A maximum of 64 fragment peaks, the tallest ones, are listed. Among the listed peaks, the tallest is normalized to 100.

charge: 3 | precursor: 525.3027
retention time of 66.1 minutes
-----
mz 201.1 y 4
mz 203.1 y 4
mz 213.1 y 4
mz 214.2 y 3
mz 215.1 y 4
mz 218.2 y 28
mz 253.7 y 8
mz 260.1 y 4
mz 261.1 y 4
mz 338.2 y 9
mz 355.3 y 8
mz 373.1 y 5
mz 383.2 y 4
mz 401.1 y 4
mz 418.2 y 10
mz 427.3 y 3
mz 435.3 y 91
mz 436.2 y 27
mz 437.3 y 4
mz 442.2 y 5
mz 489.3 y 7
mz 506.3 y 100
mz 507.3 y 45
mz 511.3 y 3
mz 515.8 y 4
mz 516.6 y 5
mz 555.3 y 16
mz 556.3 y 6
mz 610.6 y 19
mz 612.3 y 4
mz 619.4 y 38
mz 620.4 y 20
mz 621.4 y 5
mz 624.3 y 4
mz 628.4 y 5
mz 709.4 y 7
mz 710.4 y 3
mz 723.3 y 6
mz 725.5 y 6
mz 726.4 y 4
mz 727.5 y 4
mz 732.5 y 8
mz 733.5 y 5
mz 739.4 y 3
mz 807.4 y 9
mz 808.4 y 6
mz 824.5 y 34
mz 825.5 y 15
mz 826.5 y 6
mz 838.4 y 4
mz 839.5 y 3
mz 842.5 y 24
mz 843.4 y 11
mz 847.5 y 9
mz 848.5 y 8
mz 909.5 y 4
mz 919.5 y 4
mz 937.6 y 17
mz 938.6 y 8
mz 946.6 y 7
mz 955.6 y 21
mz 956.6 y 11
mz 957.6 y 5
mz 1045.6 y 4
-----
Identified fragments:
mz,ion
338.2,y2 +YR
435.3,y3 +P
218.2,y3(2+)
506.3,y4 +A
253.7,y4(2+)
619.4,y5 +L
732.5,y6 +L
847.5,y7 +D
946.6,y8 +V
1045.6,y9 +V
401.1,b4
628.4,b6 +KV
842.5,b8 +VD
955.6,b9 +L
418.2,y3-NH3
709.4,b7-H2O
355.3,b7-H2O(2+)
824.5,b8-H2O
937.6,b9-H2O
203.1,a2
260.1,a3
436.2,y3 13C
507.3,y4 13C
620.4,y5 13C
733.5,y6 13C
825.5,b8-H2O 13C
843.4,b8 13C
938.6,b9-H2O 13C
956.6,b9 13C
Potential peptides:
1) ETGIKVVDLLAPYR [very strong, 99%]
PTMs: none
Monoisotopic mass: 1572.8875 Da
Share of listed intensity explained: 76%
Cleavages seen: 9 of 13
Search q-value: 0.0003
Taxon: Arabidopsis thaliana
Observed mass: 1572.886 Da
Termini: one end was not made by the enzyme
Stretches of unproven order: E1-I4, Y13-R14

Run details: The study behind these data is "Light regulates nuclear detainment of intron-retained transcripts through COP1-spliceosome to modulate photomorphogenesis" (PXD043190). The analysed material came from Arabidopsis thaliana. Conditions of this sample: genotype: DCS5 overexpression (YFP tag); treatment: immunoprecipitation bait DCS5 (YFP tag). Proteolysis: trypsin. Instrument: Orbitrap Fusion, HCD. MS2 resolution: low (0.5 m/z tolerance).